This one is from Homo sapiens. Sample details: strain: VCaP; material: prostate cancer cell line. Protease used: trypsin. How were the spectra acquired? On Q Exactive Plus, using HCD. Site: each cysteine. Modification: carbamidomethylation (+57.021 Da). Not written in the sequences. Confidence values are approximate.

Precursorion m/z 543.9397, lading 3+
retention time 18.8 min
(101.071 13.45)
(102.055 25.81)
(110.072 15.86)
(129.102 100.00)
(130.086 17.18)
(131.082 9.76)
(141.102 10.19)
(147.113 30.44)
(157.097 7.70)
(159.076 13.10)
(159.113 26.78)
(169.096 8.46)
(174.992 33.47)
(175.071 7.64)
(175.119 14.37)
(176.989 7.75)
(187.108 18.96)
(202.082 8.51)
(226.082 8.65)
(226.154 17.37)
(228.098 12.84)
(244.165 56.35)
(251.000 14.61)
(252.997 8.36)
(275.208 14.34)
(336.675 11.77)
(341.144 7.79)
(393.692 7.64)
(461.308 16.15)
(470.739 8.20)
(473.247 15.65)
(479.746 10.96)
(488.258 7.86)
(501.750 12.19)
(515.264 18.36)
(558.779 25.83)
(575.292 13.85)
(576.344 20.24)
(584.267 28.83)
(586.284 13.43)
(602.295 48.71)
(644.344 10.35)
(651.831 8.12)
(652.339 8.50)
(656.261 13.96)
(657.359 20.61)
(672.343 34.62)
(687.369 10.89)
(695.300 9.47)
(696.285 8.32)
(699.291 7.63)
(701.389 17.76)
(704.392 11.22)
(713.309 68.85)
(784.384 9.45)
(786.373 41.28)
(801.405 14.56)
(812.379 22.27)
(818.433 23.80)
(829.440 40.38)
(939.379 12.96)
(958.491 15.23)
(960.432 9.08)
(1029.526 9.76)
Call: KPNEDEVNQDSVKK
Estimated confidence: 99%
Modified residues: none
Formula: C67H112N20O27
Monoisotopic mass: 1628.8006 Da
Precursor mass error: -2.0 ppm
Backbone bonds with an ion: 8 of 13
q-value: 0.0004
Protein match: Uncharacterized protein KIAA1143 (KIAA1143, Q96AT1)
Protein positions: 120-133
Organism: Homo sapiens
Peak labels:
147.113  y1
275.208  y2
461.308  y4
704.392  y6
818.433  y7
226.154  b2
584.267  b5
713.309  b6
812.379  b7
129.102  y1-H2O
130.086  y1-NH3
687.369  y6-NH3
801.405  y7-NH3
1029.526  y9-NH3
515.264  y9-NH3(2+)
695.300  b6-H2O
696.285  b6-NH3
784.384  a7
341.144  internal-PNE
101.071  immonium Q
102.055  immonium E